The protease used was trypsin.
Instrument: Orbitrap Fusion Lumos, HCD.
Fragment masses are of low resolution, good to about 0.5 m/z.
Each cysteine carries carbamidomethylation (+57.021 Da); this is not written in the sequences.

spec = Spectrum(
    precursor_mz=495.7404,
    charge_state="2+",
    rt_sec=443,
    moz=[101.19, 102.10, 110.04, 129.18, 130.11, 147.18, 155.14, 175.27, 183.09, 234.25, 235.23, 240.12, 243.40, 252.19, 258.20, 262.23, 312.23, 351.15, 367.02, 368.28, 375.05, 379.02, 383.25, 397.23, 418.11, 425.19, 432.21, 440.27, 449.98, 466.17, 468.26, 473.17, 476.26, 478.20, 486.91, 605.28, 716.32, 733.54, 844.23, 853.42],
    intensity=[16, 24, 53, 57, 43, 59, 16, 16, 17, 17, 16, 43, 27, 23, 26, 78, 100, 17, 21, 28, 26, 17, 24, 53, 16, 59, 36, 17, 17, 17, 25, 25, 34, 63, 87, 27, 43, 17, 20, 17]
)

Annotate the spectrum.
147.18 y1+ +K, 262.23 y2+ +D, 375.05 y3+ +I, 476.26 y4+ +T, 605.28 y5+ +E, 733.54 y6+ +Q, 258.20 b2+ +EQ, 844.23 b7+, 129.18 y1-H2O+, 240.12 b2-H2O+, 368.28 b3-H2O+, 102.10 a1+, 486.91 prec-H2O++

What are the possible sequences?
{"EQQETIDK": "99%"}

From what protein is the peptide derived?
Centromere-associated protein E (CENPE, Q02224, Homo sapiens), residues 1785 to 1792.

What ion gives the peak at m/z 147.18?
The signal at m/z 147.18 corresponds to y1+, namely the last residue (K), charge 1+.